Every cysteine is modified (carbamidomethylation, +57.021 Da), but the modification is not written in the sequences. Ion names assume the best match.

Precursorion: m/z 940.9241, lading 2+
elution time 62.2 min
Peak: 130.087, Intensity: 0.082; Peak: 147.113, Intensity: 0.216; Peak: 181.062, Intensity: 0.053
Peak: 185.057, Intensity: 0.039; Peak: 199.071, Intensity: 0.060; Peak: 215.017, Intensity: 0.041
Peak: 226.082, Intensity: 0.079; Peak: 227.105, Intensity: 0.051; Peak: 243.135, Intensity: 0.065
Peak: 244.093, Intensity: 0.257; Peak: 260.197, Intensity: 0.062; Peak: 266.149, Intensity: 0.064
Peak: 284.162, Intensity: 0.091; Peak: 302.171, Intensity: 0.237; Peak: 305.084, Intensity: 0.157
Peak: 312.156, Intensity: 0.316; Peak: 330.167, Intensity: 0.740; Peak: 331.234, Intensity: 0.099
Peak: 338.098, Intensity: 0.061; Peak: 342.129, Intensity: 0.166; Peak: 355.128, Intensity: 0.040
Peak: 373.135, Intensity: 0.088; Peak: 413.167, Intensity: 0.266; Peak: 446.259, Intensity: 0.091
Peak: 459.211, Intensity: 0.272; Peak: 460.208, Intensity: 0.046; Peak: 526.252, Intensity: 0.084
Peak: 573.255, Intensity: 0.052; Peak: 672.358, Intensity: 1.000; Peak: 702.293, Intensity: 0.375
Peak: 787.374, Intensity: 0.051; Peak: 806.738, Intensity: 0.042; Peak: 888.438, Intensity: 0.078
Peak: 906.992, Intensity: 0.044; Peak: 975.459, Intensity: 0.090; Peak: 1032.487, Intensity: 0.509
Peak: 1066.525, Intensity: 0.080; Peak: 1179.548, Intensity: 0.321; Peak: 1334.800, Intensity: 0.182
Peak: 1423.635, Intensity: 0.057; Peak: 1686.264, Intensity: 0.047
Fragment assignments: 147.113 -> y1 +K; 260.197 -> y2 +I; 331.234 -> y3 +A; 446.259 -> y4 +D; 672.358 -> y6 +PE; 787.374 -> y7 +D; 888.438 -> y8 +T; 975.459 -> y9 +S; 1032.487 -> y10 +G; 1179.548 -> y11 +F; 330.167 -> b3 +[Formyl]-STL; 459.211 -> b4 +E; 573.255 -> b5 +N; 702.293 -> b6 +E; 130.087 -> y1-17; 199.071 -> b2-18; 312.156 -> b3-18; 302.171 -> a3; 226.082 -> internal EN-18; 243.135 -> internal LE; 244.093 -> internal EN; 342.129 -> internal DPE; 373.135 -> internal ENE; 413.167 -> internal PEDA; 526.252 -> internal PEDAI
Hits: {"[Formyl]-STLENEFGSTDPEDAIK": 0.90}
Modified residues: formylation on the N-terminus
Elemental formula: C79H121N19O34
Intensity explained: 84%
Bond coverage: 13 of 16
Observed mass: 1879.834 Da
Residues the ladder does not order: S1-L3, P12-E13

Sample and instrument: The biological source of the sample is Sordaria macrospora. The sample: genotype: wild type; medium: SWG medium. The proteins were cleaved with trypsin. Instrument = Q Exactive HF; fragmentation = HCD.